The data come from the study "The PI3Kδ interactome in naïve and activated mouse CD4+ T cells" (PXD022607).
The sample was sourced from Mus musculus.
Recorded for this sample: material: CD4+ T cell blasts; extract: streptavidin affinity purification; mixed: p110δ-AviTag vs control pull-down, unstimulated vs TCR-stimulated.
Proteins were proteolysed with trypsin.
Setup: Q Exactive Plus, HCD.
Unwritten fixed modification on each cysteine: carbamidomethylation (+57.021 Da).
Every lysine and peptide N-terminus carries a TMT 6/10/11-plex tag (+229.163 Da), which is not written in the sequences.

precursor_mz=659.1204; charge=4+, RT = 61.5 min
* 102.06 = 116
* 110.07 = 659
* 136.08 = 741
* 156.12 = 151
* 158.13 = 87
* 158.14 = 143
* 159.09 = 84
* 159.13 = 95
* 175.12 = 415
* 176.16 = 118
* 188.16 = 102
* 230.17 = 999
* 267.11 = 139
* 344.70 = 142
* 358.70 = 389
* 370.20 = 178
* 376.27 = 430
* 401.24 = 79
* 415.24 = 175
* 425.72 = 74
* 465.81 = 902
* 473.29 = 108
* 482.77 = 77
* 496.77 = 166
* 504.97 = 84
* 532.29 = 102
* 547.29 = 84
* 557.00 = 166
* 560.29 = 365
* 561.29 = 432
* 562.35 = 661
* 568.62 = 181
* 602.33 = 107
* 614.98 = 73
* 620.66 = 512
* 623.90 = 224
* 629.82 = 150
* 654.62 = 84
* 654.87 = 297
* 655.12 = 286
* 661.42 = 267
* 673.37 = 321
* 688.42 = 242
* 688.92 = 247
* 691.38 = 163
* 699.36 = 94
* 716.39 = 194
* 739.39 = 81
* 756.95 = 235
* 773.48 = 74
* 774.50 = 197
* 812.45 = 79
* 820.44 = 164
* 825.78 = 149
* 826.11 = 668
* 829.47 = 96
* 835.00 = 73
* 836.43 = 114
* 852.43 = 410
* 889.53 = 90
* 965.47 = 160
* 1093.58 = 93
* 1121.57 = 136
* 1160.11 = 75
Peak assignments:
y1 +K	376.27
y2 +W	562.35
y3 +V	661.42
y4 +L	774.50
y5 +D	889.53
y6^2 +K	623.90
y7^2 +E	688.42
y8^2 +H	756.95
y8^3	504.97
y10^3 +YE	602.33
b5	716.39
b5^2	358.70
b6 +L	829.47
b6^2	415.24
b7^2 +Y	496.77
b8 +E	1121.57
b8^2	561.29
b9^2 +H	629.82
b12^3 +EKD	620.66
b14^3 +LV	691.38
b5-17	699.36
b6-17	812.45
a8	1093.58
p-18^4	654.62
p-17^4	654.87
int(EH)	267.11
int(KD)	473.29
int(HEKD)	739.39
immonium E	102.06
immonium H	110.07
immonium Y	136.08
immonium W	159.09
intact tag	230.17
p-17^4 13C	655.12
y7^2 13C	688.92
Match: RGSGELYEHEKDLVWK
P(correct): 0.99
Theoretical neutral mass: 2632.4582 Da
Share of listed intensity explained: 61%
Backbone bonds with an ion: 11 of 15
Observed mass: 2632.452 Da
Order taken from the database: R1-E5